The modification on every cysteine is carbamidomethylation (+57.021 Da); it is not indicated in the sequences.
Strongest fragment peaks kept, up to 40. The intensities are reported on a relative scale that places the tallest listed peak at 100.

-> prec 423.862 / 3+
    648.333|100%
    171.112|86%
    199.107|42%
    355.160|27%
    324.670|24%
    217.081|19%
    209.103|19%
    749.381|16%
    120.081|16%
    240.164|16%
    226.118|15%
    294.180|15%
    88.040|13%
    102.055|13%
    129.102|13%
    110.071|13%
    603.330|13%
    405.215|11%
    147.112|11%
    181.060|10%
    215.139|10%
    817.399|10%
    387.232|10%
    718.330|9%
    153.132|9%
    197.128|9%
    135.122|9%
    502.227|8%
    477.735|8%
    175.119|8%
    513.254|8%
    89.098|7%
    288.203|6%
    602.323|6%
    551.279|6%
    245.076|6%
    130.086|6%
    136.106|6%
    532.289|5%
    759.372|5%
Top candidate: DEAHVSDEFSK[Label:13C(6)]
Certainty: 99%
Not ruled out: nothing close
Mods: a heavy SILAC label on K11
Molecular formula: C47[13C]6H78N14O22
Share of listed intensity explained: 25%
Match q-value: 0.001
From protein: Reticulon-4 (Rtn4, Q99P72)
Protein positions: 900-910
Neutral mass: 1268.564 Da
Ion assignments:
a1+: 88.040
E immonium: 102.055
H immonium: 110.071
F immonium: 120.081
y1-H2O+: 135.122
y1-NH3+: 136.106
y1+: 153.132
a2+: 217.081
y2+: 240.164
b2+: 245.076
y3+: 387.232
y8++: 477.735
y9++: 513.254
y6+: 718.330
y7+: 817.399

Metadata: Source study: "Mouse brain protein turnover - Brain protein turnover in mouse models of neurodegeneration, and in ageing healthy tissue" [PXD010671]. In terms of species, the sample is from Mus musculus. Mice fed 13C6-lysine diet for 6-8 days; tissue fractionated, proteins detergent-extracted, SDS-PAGE, 16 gel slices in-gel trypsin digested; nanoLC C18 120 min gradient, Q Exactive Plus DDA HCD; SILAM turnover and label-free quantification in MaxQuant. Sample details: medium: heavy lysine (13C6-lysine) diet. The peptides come from proteins digested with trypsin. MS2 fragmentation method: HCD.